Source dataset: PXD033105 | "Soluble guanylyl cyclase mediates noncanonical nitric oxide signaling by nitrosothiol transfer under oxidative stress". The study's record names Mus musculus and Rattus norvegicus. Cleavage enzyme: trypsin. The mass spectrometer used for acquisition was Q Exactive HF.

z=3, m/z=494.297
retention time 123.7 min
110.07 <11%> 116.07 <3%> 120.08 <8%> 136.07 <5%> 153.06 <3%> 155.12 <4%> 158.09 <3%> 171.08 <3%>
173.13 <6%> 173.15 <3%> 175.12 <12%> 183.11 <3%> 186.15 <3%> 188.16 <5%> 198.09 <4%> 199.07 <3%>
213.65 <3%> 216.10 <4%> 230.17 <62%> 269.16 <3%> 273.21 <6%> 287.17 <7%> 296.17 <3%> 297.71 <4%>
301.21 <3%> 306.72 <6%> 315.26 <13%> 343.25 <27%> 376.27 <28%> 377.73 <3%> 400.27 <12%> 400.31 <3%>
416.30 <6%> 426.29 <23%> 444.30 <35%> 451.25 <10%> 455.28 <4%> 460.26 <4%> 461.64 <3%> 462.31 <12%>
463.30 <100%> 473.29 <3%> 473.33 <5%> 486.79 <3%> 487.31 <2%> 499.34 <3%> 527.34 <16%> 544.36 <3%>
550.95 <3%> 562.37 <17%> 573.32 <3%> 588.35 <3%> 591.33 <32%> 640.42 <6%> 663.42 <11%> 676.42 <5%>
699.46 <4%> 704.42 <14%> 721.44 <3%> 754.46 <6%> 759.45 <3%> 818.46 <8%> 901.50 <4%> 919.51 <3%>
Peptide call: (tmt)-LTM(ox)LNTVSK(tmt) (confidence 99%)
Intensity explained: 70%
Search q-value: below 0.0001
Measured neutral mass: 1479.869 Da
Order not shown by the fragments: none
Marked peaks:
mz,ion
463.30,y2
230.17,cleaved tag
444.30,b2
591.33,b3
376.27,y1
343.25,b1
426.29,b2-H2O
562.37,y3
527.34,b3-CH4SO
704.42,b4
315.26,a1
663.42,y4
818.46,b5
754.46,b5-CH4SO
640.42,b4-CH4SO
416.30,a2
676.42,a4
901.50,b6-H2O
216.10,internal NT
198.09,internal NT-H2O
919.51,b6
573.32,b3-H2O
544.36,y3-H2O
759.45,y5-H2O